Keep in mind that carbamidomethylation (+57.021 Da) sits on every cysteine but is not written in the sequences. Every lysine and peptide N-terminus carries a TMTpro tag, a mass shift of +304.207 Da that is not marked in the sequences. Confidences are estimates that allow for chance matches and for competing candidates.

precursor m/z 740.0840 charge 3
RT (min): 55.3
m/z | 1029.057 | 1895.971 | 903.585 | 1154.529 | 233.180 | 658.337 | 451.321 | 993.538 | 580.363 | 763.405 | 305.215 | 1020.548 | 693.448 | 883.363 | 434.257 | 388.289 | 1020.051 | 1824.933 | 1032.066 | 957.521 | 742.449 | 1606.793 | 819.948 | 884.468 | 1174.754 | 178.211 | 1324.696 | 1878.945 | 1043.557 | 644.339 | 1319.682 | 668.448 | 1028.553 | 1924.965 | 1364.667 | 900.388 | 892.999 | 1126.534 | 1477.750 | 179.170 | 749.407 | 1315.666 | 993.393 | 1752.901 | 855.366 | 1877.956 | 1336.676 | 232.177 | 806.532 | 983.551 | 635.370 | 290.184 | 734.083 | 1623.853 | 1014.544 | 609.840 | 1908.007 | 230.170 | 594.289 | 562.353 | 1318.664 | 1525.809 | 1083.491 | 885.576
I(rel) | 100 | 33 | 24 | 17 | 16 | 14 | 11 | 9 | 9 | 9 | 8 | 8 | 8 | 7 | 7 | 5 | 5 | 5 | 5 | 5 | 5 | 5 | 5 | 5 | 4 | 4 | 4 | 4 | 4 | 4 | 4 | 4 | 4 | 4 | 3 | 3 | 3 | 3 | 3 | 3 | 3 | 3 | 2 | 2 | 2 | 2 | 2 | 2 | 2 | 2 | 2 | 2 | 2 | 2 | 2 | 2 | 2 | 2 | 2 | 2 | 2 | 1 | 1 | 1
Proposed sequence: ECCEKPLLEK, confident, 99%
Modifications: only the fixed ones
Calculated mass: 2217.2319 Da
Share of listed intensity explained: 30%
Source protein: Albumin (ALB, P02768)
Order taken from the database: C3-E4
Fragment ions:
- 305.22: cleaved tag
- 434.26: b1
- 451.32: y1
- 562.35: y2-H2O
- 580.36: y2
- 594.29: b2
- 658.34: b5^2
- 668.45: y6^2
- 693.45: y3
- 734.08: precursor-H2O^3
- 763.41: b7^2
- 806.53: y4
- 819.95: b8^2
- 855.37: a4
- 883.36: b4
- 884.47: b9^2
- 885.58: y5-H2O
- 893.00: y9^2
- 903.59: y5
- 1315.67: b5
- 1525.81: b7

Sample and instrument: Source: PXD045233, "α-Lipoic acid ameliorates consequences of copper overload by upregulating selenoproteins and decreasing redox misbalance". The sample was prepared from Mus musculus. The study tests whether alpha-lipoic acid (LA) mitigates copper overload in mouse 3T3-L1 preadipocytes lacking the copper transporter Atp7a, comparing it with the copper chelator bathocuproinedisulfonate (BCS). Wild type and Atp7a knockout cells were treated with or without LA or BCS for 10 days, and their proteomes were compared by TMT-labelled and DIA proteomics. The sample: strain: 3T3-L1; material: preadipocytes; method: TMTpro labelling, no fractionation. Digestion protease: trypsin. Method used for fragmentation: HCD.